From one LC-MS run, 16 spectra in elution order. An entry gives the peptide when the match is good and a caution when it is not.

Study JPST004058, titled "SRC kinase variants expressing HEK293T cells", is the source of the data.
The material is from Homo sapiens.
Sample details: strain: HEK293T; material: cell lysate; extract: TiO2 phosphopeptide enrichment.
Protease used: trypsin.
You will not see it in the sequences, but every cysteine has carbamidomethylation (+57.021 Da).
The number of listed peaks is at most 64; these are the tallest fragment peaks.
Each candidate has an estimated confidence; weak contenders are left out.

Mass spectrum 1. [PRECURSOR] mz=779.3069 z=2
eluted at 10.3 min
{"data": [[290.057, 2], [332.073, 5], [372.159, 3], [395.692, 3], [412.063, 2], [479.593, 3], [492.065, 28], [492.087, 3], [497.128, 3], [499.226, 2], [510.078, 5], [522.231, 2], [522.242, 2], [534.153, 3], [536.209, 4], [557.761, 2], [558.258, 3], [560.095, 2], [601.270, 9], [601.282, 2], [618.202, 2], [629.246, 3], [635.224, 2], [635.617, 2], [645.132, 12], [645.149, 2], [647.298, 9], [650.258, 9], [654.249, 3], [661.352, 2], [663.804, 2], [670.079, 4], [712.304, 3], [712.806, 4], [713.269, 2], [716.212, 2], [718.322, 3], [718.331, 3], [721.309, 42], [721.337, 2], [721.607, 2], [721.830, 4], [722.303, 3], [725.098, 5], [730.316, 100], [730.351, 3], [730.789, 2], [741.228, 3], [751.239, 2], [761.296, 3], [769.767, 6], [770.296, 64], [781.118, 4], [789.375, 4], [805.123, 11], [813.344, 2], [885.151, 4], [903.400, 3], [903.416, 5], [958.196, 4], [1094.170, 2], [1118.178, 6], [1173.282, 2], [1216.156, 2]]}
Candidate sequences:
1. EESAAS[+79.9663]GGAAY[+79.9663]TKR: high
Mass error: +5.3 ppm
Cleavages seen: 5 of 13
Observed mass: 1556.599 Da
Assigned peaks: 647.298 -> y4, 718.331 -> y5, 789.375 -> y6, 903.416 -> y8, 650.258 -> y12^2, 522.242 -> y10-98^2, 557.761 -> y11-98^2, 601.270 -> y12-98^2, 751.239 -> b8-18, 813.344 -> b10-98, 730.316 -> parent-98^2, 770.296 -> parent-18^2

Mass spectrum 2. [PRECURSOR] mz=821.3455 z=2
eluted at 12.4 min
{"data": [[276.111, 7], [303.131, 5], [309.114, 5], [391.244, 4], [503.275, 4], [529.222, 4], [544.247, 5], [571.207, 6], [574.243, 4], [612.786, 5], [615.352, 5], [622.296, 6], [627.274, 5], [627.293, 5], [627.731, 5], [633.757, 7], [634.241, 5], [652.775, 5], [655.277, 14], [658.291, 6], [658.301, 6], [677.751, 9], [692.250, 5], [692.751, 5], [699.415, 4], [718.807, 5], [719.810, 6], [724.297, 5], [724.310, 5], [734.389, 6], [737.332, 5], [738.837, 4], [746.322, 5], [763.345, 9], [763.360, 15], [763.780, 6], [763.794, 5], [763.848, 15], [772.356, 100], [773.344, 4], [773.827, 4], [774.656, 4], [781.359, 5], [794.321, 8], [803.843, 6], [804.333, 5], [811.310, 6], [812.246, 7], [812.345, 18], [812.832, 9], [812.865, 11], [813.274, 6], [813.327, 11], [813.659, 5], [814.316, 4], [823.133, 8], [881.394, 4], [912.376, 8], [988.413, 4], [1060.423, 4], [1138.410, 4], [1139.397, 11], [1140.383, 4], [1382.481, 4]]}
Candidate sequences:
1. STNSHQS[+79.9663]STENELK: low
2. STNSHQSS[+79.9663]TENELK: very low
3. STNSHQSST[+79.9663]ENELK: very low
Observed mass: 1640.676 Da
Assigned peaks for the first candidate: 503.275 -> y4, 303.131 -> b3, 655.277 -> b6, 1139.397 -> b10, 1382.481 -> b12, 724.297 -> b7-98, 912.376 -> b9-98, 772.356 -> parent-98^2, 812.832 -> parent-17^2, 813.327 -> parent-17^2+i

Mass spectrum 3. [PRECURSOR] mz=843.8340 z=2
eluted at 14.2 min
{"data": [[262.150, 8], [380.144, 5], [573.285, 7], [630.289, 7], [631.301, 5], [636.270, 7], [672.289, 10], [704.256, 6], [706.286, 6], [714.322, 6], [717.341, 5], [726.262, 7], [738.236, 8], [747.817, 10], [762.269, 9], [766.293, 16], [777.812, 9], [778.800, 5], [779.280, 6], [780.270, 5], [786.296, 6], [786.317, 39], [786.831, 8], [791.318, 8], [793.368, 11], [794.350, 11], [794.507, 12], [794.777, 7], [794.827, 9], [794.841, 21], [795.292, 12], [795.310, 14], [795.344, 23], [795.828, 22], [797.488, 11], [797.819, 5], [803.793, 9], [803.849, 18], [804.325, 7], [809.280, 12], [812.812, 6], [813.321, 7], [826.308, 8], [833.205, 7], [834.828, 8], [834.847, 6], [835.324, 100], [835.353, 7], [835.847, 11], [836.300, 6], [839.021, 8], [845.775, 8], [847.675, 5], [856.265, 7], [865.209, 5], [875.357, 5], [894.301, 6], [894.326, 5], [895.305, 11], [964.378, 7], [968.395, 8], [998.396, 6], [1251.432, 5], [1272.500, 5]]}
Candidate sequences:
1. DYTY[+79.9663]RDYGHSSSR: moderate
2. DY[+79.9663]TYRDYGHSSSR: very low
Observed mass: 1685.653 Da
Assigned peaks for the first candidate: 262.150 -> y2, 573.285 -> y5, 630.289 -> y6, 793.368 -> y7, 786.317 -> y12^2, 380.144 -> b3, 779.280 -> b5, 894.301 -> b6, 1251.432 -> b9, 777.812 -> y12-17^2, 704.256 -> b11-18^2, 794.841 -> parent-98^2, 834.828 -> parent-18^2, 835.324 -> parent-17^2, 795.344 -> parent-98^2+i

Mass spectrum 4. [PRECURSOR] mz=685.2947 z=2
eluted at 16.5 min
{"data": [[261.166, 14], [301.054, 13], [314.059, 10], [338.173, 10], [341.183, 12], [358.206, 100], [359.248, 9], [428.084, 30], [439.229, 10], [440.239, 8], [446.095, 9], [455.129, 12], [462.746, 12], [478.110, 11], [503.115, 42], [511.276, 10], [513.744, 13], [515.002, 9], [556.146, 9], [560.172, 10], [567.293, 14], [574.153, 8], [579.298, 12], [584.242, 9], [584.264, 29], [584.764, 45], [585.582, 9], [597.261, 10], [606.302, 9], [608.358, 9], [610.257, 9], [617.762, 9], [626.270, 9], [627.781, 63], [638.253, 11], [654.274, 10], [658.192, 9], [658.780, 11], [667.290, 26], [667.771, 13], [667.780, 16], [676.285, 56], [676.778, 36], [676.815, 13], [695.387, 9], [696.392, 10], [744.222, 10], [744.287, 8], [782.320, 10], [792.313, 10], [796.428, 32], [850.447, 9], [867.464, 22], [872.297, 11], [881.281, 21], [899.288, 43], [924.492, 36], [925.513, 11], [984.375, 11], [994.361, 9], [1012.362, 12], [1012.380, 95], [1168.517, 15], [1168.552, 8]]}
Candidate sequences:
1. DSY[+79.9663]GATSHLPNK: very high
Mass error: +2.7 ppm
Cleavages seen: 9 of 11
Observed mass: 1368.575 Da
Assigned peaks: 358.206 -> y3, 608.358 -> y5, 695.387 -> y6, 796.428 -> y7, 867.464 -> y8, 924.492 -> y9, 462.746 -> y9^2, 584.264 -> y10^2, 627.781 -> y11^2, 446.095 -> b3, 503.115 -> b4, 574.153 -> b5, 899.288 -> b8, 1012.380 -> b9, 341.183 -> y3-17, 850.447 -> y8-17, 428.084 -> b3-18, 556.146 -> b5-18, 744.222 -> b7-18, 881.281 -> b8-18, 994.361 -> b9-18, 984.375 -> a9, 676.285 -> parent-18^2, 676.778 -> parent-17^2, 439.229 -> int TSHL

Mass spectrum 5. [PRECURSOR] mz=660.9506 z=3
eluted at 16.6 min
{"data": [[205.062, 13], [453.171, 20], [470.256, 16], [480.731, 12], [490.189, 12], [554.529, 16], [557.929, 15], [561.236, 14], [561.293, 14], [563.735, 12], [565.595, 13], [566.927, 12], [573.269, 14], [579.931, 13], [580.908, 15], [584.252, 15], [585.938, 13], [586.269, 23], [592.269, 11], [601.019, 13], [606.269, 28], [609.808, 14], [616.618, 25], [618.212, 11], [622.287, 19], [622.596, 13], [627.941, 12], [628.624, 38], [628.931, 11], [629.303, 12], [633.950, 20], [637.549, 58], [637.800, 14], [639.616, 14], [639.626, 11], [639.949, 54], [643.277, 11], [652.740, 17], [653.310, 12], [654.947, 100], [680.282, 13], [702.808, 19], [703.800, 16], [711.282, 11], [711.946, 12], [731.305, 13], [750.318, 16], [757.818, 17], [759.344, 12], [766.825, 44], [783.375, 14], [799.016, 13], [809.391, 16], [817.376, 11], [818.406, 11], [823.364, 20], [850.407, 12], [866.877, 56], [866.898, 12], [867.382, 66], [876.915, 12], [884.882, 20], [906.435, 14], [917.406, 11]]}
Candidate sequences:
1. M[+15.9949]TSLETKTSDT[+79.9663]ETEPSK: low
2. M[+15.9949]TSLETKTS[+79.9663]DTETEPSK: very low
3. M[+15.9949]TSLETKT[+79.9663]SDTETEPSK: very low
4. M[+15.9949]TSLET[+79.9663]KTSDTETEPSK: very low
Observed mass: 1979.830 Da
Assigned peaks for the first candidate: 561.293 -> y5, 766.825 -> y13^2, 823.364 -> y14^2, 866.877 -> y15^2, 917.406 -> y16^2, 653.310 -> y12-98^2, 757.818 -> y13-18^2, 639.616 -> parent-64^3, 654.947 -> parent-18^3, 867.382 -> y15^2+i

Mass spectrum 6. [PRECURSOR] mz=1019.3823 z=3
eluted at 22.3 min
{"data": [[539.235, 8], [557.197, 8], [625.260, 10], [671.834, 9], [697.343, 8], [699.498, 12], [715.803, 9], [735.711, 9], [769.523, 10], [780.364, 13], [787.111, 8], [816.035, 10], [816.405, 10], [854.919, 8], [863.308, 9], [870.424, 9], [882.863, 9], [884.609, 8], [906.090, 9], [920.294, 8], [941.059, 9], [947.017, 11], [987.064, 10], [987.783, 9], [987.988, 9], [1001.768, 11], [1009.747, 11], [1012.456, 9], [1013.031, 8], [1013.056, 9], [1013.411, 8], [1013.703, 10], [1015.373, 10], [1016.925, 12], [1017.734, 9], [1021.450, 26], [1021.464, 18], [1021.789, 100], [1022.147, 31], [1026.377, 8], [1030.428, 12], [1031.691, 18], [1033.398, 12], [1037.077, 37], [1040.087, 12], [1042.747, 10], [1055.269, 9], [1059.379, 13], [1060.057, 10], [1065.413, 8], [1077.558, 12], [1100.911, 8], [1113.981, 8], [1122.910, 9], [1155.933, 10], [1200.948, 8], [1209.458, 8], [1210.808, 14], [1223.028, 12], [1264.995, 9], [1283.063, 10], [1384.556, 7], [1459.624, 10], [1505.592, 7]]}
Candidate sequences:
1. SHSDNDRPNCSWNTQYSSAY[+79.9663]Y[+79.9663]TSR: very low
2. SHSDNDRPNCSWNTQY[+79.9663]SSAY[+79.9663]YTSR: very low
3. SHSDNDRPNCSWNTQY[+79.9663]SSAYY[+79.9663]TSR: very low
Observed mass: 3055.125 Da
Assigned peaks for the first candidate: 920.294 -> y6, 1122.910 -> y17^2, 1200.948 -> y18^2, 1013.703 -> parent-17^3

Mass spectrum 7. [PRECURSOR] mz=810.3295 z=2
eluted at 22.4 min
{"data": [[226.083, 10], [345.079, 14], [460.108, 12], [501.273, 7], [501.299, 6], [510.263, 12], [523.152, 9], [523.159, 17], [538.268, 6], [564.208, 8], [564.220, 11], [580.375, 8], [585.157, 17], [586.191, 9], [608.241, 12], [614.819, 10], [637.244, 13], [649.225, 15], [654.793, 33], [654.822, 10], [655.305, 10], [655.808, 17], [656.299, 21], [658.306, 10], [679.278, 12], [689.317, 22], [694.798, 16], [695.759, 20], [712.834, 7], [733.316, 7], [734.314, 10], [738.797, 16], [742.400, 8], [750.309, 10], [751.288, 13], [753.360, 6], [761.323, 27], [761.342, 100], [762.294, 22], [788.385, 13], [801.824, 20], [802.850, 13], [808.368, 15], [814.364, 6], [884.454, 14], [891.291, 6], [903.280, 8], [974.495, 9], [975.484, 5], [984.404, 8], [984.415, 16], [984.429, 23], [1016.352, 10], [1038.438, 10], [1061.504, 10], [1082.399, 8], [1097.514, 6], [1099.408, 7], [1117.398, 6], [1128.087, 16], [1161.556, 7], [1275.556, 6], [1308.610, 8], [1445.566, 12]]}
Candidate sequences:
1. SGS[+79.9663]PNLPHSVSSY[+79.9663]K: moderate
2. S[+79.9663]GSPNLPHSVSSY[+79.9663]K: very low
Observed mass: 1618.644 Da
Assigned peaks for the first candidate: 564.208 -> y4, 750.309 -> y6, 984.415 -> y8, 1097.514 -> y9, 1308.610 -> y11, 654.793 -> y11^2, 523.152 -> b5, 689.317 -> y12-98^2, 538.268 -> b6-98, 1038.438 -> b10-18, 761.342 -> parent-98^2, 801.824 -> parent-17^2

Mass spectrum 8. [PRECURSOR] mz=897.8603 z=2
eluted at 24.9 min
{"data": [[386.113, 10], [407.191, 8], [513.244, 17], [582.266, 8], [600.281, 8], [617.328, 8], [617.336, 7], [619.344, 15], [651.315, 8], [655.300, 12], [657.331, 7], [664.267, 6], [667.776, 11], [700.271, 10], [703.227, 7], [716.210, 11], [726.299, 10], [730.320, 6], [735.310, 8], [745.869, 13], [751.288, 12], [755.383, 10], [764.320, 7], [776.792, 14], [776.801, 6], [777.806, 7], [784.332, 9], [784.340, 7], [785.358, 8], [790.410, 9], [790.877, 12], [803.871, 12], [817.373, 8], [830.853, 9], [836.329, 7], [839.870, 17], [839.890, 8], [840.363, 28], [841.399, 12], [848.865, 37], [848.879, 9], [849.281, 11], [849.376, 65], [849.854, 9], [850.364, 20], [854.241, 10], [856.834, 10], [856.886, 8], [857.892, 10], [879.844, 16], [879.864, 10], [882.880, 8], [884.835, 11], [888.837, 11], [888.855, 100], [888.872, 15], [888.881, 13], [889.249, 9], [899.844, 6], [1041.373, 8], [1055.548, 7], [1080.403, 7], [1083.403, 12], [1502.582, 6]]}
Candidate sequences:
1. EIKCS[+79.9663]PSES[+79.9663]PLMEK: low
2. EIKCSPS[+79.9663]ES[+79.9663]PLMEK: very low
Observed mass: 1793.706 Da
Assigned peaks for the first candidate: 407.191 -> y3, 617.336 -> y5, 784.332 -> y6, 776.792 -> y12^2, 784.340 -> y13-98^2, 513.244 -> b4-18, 600.281 -> b5-98, 1080.403 -> b9-98, 751.288 -> b12-18^2, 848.865 -> parent-98^2, 888.855 -> parent-18^2

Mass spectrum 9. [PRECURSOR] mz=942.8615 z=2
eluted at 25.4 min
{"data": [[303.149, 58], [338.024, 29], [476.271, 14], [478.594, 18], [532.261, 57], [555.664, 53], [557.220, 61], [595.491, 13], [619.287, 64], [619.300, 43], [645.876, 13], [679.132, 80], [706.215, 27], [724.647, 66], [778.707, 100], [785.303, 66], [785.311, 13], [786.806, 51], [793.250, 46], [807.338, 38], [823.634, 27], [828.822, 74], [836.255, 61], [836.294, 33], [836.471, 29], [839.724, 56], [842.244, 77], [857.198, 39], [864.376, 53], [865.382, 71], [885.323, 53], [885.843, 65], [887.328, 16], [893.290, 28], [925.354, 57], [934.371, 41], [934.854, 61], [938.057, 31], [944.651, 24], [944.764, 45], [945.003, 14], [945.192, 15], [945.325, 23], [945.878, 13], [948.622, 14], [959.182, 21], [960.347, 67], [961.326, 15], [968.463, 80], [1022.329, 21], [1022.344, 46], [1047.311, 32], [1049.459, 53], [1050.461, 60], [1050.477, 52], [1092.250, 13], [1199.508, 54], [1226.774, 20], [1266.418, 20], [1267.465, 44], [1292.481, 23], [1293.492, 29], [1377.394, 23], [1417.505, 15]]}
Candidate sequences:
1. GGGGSGGYY[+79.9663]GQGGMSGGGWR: high
Mass error: +2.0 ppm
Cleavages seen: 9 of 19
Observed mass: 1883.708 Da
Assigned peaks: 532.261 -> y5, 619.300 -> y6, 864.376 -> y9, 1049.459 -> y11, 1292.481 -> y12, 785.303 -> y15^2, 828.822 -> y16^2, 885.843 -> y18^2, 836.255 -> b9, 893.290 -> b10, 1266.418 -> b14, 1050.461 -> y11+i, 1293.492 -> y12+i

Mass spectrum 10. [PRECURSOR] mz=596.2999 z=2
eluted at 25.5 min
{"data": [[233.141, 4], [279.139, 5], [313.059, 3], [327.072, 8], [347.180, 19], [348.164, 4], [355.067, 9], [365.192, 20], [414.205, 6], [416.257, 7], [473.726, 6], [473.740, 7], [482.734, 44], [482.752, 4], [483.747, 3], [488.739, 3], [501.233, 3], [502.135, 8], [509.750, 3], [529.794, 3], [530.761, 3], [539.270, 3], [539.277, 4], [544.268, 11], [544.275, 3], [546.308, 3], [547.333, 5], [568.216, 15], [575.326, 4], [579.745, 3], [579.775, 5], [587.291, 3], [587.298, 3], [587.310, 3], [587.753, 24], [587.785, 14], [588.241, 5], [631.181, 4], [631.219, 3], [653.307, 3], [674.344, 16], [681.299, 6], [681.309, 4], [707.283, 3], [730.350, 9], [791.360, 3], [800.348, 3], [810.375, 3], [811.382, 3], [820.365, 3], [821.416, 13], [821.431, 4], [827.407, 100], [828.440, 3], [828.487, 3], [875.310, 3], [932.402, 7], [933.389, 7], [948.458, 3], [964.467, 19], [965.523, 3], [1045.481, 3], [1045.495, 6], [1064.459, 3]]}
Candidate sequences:
1. NIHPIY[+79.9663]NIK: very high
Mass error: +0.3 ppm
Cleavages seen: 7 of 8
Observed mass: 1190.585 Da
Assigned peaks: 730.350 -> y5, 827.407 -> y6, 414.205 -> y6^2, 964.467 -> y7, 482.734 -> y7^2, 539.277 -> y8^2, 365.192 -> b3, 575.326 -> b5, 932.402 -> b7, 1045.481 -> b8, 810.375 -> y6-17, 530.761 -> y8-17^2, 347.180 -> b3-18, 348.164 -> b3-17, 800.348 -> b6-18, 547.333 -> a5, 587.291 -> parent-18^2, 587.785 -> parent-17^2, 568.216 -> int PIY[+79.9663]N, 681.299 -> int PIY[+79.9663]NI

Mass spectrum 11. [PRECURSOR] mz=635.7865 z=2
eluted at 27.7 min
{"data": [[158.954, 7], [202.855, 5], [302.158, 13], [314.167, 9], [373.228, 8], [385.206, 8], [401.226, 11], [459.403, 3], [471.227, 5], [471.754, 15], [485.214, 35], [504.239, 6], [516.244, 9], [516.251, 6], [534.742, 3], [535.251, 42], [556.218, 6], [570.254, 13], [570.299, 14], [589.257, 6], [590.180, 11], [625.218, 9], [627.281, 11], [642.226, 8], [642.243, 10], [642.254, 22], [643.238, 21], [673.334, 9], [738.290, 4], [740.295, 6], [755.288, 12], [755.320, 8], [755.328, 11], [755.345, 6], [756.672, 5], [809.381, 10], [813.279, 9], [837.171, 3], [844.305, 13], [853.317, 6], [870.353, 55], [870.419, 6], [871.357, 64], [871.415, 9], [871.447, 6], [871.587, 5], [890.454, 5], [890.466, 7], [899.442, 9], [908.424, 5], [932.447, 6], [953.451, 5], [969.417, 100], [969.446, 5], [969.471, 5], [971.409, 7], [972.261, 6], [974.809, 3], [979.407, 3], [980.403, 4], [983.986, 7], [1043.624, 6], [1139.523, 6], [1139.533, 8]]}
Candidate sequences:
1. MAVVDIY[+79.9663]HSR: very high
Mass error: +0.6 ppm
Cleavages seen: 6 of 9
Observed mass: 1269.558 Da
Assigned peaks: 642.243 -> y4, 755.320 -> y5, 870.353 -> y6, 969.417 -> y7, 485.214 -> y7^2, 534.742 -> y8^2, 1139.523 -> y9, 302.158 -> b3, 401.226 -> b4, 516.251 -> b5, 625.218 -> y4-17, 738.290 -> y5-17, 853.317 -> y6-17, 373.228 -> a4, 627.281 -> parent-17^2, 385.206 -> int AVVD

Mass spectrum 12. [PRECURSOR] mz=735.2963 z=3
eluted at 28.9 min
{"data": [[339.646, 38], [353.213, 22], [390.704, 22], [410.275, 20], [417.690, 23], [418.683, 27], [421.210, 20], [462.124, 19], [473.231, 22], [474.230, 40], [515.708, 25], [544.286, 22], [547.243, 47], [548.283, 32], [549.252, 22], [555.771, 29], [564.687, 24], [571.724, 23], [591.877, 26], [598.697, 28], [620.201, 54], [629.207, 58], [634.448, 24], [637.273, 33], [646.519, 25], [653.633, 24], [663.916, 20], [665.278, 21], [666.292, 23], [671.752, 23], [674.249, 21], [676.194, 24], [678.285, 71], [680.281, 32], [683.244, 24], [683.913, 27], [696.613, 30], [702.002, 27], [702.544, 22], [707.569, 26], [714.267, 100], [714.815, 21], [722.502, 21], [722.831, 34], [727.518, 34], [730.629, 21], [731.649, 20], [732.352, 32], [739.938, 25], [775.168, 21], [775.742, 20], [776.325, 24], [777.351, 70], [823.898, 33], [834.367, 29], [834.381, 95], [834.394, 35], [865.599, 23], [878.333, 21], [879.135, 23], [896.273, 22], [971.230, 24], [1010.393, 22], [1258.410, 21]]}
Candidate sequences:
1. S[+79.9663]DNEDKEETELGVMEDQR: moderate
2. SDNEDKEET[+79.9663]ELGVMEDQR: very low
Observed mass: 2202.867 Da
Assigned peaks for the first candidate: 547.243 -> y4, 678.285 -> y5, 339.646 -> y5^2, 777.351 -> y6, 834.367 -> y7, 417.690 -> y7^2, 474.230 -> y8^2, 564.687 -> b9^2, 629.207 -> b10^2, 714.267 -> b12^2, 620.201 -> b10-18^2, 665.278 -> b12-98^2

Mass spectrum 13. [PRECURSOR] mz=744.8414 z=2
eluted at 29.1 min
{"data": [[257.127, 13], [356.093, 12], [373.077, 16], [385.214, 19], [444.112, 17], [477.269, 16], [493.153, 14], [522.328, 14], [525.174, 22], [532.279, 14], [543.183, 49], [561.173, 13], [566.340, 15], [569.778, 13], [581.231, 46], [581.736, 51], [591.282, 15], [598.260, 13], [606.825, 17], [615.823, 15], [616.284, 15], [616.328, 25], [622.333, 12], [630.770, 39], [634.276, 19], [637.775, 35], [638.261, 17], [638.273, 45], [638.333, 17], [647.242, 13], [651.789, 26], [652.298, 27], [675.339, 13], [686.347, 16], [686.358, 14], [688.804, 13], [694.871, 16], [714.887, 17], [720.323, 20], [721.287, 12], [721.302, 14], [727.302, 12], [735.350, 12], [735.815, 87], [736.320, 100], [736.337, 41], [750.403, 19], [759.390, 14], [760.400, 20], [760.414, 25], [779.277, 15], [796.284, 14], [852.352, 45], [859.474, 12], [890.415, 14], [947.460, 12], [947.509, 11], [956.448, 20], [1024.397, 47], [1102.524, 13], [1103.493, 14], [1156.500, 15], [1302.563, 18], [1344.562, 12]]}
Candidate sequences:
1. LTIHGDLYY[+79.9663]EGK: moderate
2. LTIHGDLY[+79.9663]YEGK: very low
Observed mass: 1487.668 Da
Assigned peaks for the first candidate: 852.352 -> y6, 1024.397 -> y8, 581.231 -> y9^2, 637.775 -> y10^2, 750.403 -> b7, 1156.500 -> b9, 634.276 -> b10-18^2, 736.320 -> parent-17^2, 581.736 -> y9^2+i, 638.273 -> y10^2+i

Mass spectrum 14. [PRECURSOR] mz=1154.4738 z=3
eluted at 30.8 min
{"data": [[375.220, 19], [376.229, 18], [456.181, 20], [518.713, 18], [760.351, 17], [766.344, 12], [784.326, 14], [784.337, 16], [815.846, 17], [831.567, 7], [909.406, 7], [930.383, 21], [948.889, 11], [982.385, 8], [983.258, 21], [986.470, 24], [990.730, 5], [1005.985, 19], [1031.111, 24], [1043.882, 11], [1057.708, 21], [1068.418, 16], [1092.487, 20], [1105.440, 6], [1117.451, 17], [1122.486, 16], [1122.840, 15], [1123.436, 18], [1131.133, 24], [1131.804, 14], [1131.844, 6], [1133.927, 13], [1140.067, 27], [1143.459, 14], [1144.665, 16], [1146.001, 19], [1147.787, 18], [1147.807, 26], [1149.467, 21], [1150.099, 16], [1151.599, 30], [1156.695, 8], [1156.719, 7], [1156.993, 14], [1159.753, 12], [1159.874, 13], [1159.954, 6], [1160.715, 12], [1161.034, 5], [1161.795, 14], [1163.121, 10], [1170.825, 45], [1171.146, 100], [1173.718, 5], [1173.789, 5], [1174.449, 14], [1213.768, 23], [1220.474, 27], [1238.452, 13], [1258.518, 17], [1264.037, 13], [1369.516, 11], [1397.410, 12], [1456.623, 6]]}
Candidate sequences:
1. FRENPDQVEPEDGSDVS[+79.9663]PGPNSEDS[+79.9663]IEEVK: very low
2. FRENPDQVEPEDGS[+79.9663]DVS[+79.9663]PGPNSEDSIEEVK: very low
3. FRENPDQVEPEDGSDVS[+79.9663]PGPNS[+79.9663]EDSIEEVK: very low
4. FRENPDQVEPEDGS[+79.9663]DVSPGPNSEDS[+79.9663]IEEVK: very low
Observed mass: 3460.400 Da
Assigned peaks for the first candidate: 375.220 -> y3, 784.337 -> y6, 1238.452 -> y22^2, 1105.440 -> y29^3, 986.470 -> b8, 1456.623 -> b12, 1068.418 -> b19^2, 766.344 -> y6-18, 982.385 -> b17-18^2

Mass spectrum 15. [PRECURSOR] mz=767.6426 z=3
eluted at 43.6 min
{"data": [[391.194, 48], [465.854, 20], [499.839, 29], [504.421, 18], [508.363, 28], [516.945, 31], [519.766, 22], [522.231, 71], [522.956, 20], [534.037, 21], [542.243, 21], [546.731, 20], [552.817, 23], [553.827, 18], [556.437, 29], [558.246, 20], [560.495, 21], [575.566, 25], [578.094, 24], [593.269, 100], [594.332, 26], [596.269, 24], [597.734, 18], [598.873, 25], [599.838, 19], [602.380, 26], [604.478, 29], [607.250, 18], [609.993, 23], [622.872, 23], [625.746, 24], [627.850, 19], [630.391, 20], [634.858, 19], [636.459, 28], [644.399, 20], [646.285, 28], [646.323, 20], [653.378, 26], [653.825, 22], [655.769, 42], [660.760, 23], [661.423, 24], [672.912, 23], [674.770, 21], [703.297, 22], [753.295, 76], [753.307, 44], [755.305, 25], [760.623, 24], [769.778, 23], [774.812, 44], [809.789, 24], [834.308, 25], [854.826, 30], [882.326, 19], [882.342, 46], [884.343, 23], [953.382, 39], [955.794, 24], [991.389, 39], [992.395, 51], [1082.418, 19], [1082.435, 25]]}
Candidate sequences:
1. GPDHEY[+79.9663]VLVEEAECAMSER: high
Mass error: -2.9 ppm
Cleavages seen: 8 of 18
Observed mass: 2299.906 Da
Assigned peaks: 391.194 -> y3, 522.231 -> y4, 593.269 -> y5, 753.307 -> y6, 882.342 -> y7, 953.382 -> y8, 1082.418 -> y9, 655.769 -> y11^2, 991.389 -> b8, 674.770 -> b11^2, 774.812 -> b13^2, 854.826 -> b14^2, 703.297 -> y12-18^2

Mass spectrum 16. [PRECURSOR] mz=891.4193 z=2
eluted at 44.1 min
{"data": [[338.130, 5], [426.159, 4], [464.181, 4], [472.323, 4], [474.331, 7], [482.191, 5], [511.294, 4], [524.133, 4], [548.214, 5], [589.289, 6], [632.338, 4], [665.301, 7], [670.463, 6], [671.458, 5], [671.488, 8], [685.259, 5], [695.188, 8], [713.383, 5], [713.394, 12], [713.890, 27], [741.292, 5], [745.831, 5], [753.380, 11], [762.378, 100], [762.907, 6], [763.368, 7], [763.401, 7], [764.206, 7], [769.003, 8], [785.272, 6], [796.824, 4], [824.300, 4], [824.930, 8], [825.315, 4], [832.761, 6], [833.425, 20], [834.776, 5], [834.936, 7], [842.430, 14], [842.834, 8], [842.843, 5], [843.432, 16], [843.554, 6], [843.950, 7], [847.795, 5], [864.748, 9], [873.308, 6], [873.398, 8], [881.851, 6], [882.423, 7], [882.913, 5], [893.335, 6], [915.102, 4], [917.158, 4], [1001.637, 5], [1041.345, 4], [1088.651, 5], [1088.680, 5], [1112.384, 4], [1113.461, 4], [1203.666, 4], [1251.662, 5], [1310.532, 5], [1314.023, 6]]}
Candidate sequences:
1. EEPGS[+79.9663]DSGTTAVVALIR: low
2. EEPGSDS[+79.9663]GTTAVVALIR: very low
3. EEPGSDSGT[+79.9663]TAVVALIR: very low
4. EEPGSDSGTT[+79.9663]AVVALIR: very low
Observed mass: 1780.824 Da
Assigned peaks for the first candidate: 472.323 -> y4, 670.463 -> y6, 762.378 -> y15^2, 695.188 -> b6, 1041.345 -> b10, 1112.384 -> b11, 1310.532 -> b13, 713.394 -> y15-98^2, 753.380 -> y15-18^2, 338.130 -> b3-18, 482.191 -> b5-98, 764.206 -> b7-18, 1113.461 -> b12-98, 842.430 -> parent-98^2, 882.423 -> parent-18^2, 882.913 -> parent-17^2